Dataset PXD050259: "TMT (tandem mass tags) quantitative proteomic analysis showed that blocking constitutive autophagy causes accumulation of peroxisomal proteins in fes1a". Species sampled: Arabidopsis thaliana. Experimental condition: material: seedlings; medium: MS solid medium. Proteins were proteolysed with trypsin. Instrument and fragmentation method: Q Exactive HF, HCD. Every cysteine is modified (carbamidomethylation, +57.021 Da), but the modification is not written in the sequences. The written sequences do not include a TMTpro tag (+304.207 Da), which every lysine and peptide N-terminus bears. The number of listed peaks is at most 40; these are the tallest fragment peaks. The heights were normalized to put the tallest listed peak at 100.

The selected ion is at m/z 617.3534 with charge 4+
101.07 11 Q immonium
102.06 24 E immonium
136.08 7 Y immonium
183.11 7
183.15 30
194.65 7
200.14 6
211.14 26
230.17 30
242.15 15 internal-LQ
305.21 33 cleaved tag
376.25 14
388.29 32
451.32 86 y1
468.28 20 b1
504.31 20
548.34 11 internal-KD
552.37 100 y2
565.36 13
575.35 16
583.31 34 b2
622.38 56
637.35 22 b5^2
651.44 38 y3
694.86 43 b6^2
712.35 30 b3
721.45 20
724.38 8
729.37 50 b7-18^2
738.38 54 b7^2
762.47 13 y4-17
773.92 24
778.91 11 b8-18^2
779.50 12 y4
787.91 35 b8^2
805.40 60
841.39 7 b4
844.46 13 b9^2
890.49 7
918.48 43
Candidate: YDEEKDSVLQVTK
Certainty: 99%
Elemental formula: C91[13C]21H183N19[15N]6O35
Monoisotopic mass: 2465.3835 Da
Matched intensity: 62%
From protein: Early nodulin-like protein 13 (ENODL13, Q8LC95)
Protein's organism: Arabidopsis thaliana
Measured neutral mass: 2465.384 Da
Another precursor seems to contribute: AQADDLPLVGNK [z=3] - b2 504.31, y2 565.36, b3 575.35, y3 622.38, y4 721.45, b5 805.40, b6 918.48